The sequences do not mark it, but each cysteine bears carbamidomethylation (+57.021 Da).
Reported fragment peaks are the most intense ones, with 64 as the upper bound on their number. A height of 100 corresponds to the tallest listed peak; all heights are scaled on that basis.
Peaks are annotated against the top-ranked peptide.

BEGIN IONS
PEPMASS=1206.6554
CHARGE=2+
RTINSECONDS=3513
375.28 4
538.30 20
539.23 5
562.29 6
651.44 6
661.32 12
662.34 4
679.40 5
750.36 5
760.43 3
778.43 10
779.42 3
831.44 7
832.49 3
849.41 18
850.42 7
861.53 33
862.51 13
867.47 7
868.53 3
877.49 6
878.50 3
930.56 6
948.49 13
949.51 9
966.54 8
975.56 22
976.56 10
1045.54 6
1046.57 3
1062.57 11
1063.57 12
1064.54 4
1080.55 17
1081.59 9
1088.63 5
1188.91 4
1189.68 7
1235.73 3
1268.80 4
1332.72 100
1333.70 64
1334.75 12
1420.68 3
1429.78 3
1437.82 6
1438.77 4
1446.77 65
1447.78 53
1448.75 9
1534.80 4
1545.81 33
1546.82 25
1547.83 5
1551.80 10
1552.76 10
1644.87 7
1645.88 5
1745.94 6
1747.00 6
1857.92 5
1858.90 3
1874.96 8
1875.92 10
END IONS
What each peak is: 375.28 y3, 538.30 y4, 539.23 y4 M+1, 651.44 y5, 750.36 b7-H2O, 849.41 b8-H2O, 861.53 y7, 862.51 y7 M+1, 867.47 b8, 868.53 b8 M+1, 948.49 b9-H2O, 949.51 b9-H2O M+1, 966.54 b9, 975.56 y8, 976.56 y8 M+1, 1062.57 b10-H2O, 1063.57 b10-NH3, 1064.54 b10-NH3 M+1, 1080.55 b10, 1081.59 b10 M+1, 1088.63 y9, 1235.73 y10, 1332.72 y11, 1333.70 y11 M+1, 1420.68 b13-NH3, 1429.78 y12-NH3, 1437.82 b13, 1438.77 b13 M+1, 1446.77 y12, 1447.78 y12 M+1, 1534.80 b14-NH3, 1545.81 y13, 1546.82 y13 M+1, 1551.80 b14, 1552.76 b14 M+1, 1644.87 y14, 1645.88 y14 M+1, 1745.94 y15, 1747.00 y15 M+1, 1857.92 b17-NH3, 1858.90 b17-NH3 M+1, 1874.96 b17, 1875.92 b17 M+1
Assignment: VASVFYTVVNPM[+15.9949]LNPLIYSLR
ID confidence: secure
Other candidates: nothing close
Molecular formula: C113H178N26O30S
Monoisotopic mass: 2411.2923 Da
Error: +1.6 ppm
Share of listed intensity explained: 84%
Backbone bonds with an ion: 12 of 20
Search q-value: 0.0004
Precursor neutral mass: 2411.296 Da
Residues the ladder does not order: V1-Y6, P15-L16, S19-R21

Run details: Recorded for this sample: run type: standard; material: synthetic tryptic peptide pool. Precursors were fragmented using CID; instrument: Orbitrap Fusion ETD. MS2 resolution: low (0.5 m/z tolerance). Sample: chemically synthesised peptides.